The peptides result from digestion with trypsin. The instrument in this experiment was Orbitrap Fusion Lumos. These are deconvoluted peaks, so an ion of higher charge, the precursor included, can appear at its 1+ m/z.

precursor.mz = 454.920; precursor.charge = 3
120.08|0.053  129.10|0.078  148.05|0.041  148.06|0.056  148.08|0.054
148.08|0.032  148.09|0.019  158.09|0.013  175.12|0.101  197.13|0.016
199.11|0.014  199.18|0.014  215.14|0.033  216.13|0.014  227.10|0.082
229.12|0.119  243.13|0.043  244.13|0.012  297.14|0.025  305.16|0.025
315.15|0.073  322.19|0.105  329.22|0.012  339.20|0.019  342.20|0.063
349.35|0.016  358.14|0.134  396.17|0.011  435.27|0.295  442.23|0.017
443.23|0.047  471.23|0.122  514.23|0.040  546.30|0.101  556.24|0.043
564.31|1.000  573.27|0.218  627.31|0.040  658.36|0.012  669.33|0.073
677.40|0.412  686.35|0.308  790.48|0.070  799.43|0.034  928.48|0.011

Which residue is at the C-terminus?
Arginine, symbol R.

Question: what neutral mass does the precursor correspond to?
The calculation (m/z − 1.00728) × 3 returns 1361.738 Da.

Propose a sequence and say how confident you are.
{"SKPEMLIELFR": "98%"}

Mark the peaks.
120.08 is imm F; 148.09 is b3-H2O 2+; 158.09 is y1-NH3; 175.12 is y1; 199.11 is b2-NH3; 215.14 is int(IE-CO); 216.13 is b2; 227.10 is int(PE); 243.13 is int(IE); 305.16 is y2-NH3; 322.19 is y2; 339.20 is y5 2+; 358.14 is int(PEM); 435.27 is y3; 442.23 is b4; 471.23 is int(PEML); 546.30 is y4-H2O; 556.24 is b5-NH3; 564.31 is y4; 573.27 is b5; 658.36 is a6; 669.33 is b6-NH3; 677.40 is y5; 686.35 is b6; 790.48 is y6; 799.43 is b7; 928.48 is b8

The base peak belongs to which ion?
What appears at m/z 564.31 is y4, namely the last 4 residues (ELFR), charge 1+.

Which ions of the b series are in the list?
b2, b4, b5, b6, b7 and b8.

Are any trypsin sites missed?
None present.